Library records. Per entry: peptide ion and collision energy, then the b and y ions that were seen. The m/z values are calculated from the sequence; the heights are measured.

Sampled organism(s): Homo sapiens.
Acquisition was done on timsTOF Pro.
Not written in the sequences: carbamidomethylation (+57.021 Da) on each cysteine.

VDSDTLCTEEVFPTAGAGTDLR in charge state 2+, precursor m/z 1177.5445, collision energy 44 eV
1396.594 (8) <b12+>
1105.564 (90) <y11+>
1021.414 (63) <b9+>
958.495 (17) <y10+>
791.324 (33) <b7+>
760.395 (88) <y8+>
689.358 (37) <y7+>
632.336 (61) <y6+>
631.293 (9) <b6+>
561.299 (100) <y5+>
417.162 (54) <b4+>
403.230 (72) <y3+>

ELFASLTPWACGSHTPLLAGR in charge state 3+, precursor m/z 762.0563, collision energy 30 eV
1168.589 (40) <y11+>
1021.517 (66) <y19++>
947.983 (95) <y18++>
912.465 (79) <y17++>
868.949 (64) <y16++>
812.407 (88) <y15++>
761.883 (67) <y14++>
661.356 (100) <b6+>
626.398 (41) <y6+>
390.202 (77) <b3+>

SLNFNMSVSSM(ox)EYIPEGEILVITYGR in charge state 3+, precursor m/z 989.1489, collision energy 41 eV
1120.636 (50) <y10+>
934.572 (43) <y8+>
821.488 (38) <y7+>
673.869 (100) <y12++>
609.336 (51) <y5+>
576.278 (28) <b5+>

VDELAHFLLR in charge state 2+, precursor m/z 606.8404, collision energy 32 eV
1113.605 (10) <y9+>
1038.562 (4) <b9+>
998.578 (13) <y8+>
925.478 (5) <b8+>
869.536 (36) <y7+>
812.394 (5) <b7+>
756.452 (26) <y6+>
685.414 (100) <y5+>
665.325 (17) <b6+>
548.355 (21) <y4+>
528.266 (12) <b5+>
457.229 (11) <b4+>
401.287 (20) <y3+>
344.145 (58) <b3+>
288.203 (6) <y2+>
215.103 (23) <b2+>

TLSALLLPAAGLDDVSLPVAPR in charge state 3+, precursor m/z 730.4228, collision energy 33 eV
1238.674 (42) <y12+>
1236.720 (18) <b13+>
1068.568 (38) <y10+>
953.541 (24) <y9+>
951.587 (76) <b10+>
880.550 (42) <b9+>
838.515 (35) <y8+>
795.946 (63) <y16++>
739.446 (49) <y7+>
739.404 (78) <y15++>
712.460 (71) <b7+>
655.359 (38) <y13++>
652.414 (100) <y6+>
619.841 (83) <y12++>
599.376 (40) <b6+>
539.330 (58) <y5+>
486.292 (53) <b5+>
442.277 (25) <y4+>
373.208 (36) <b4+>
343.209 (88) <y3+>
326.711 (81) <y6++>

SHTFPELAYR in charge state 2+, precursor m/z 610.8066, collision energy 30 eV
996.515 (72) <y8+>
895.467 (76) <y7+>
812.394 (47) <b7+>
748.399 (70) <y6+>
699.310 (52) <b6+>
651.346 (39) <y5+>
522.303 (99) <y4+>
473.214 (60) <b4+>
409.219 (71) <y3+>
338.182 (85) <y2+>
326.146 (94) <b3+>
225.098 (100) <b2+>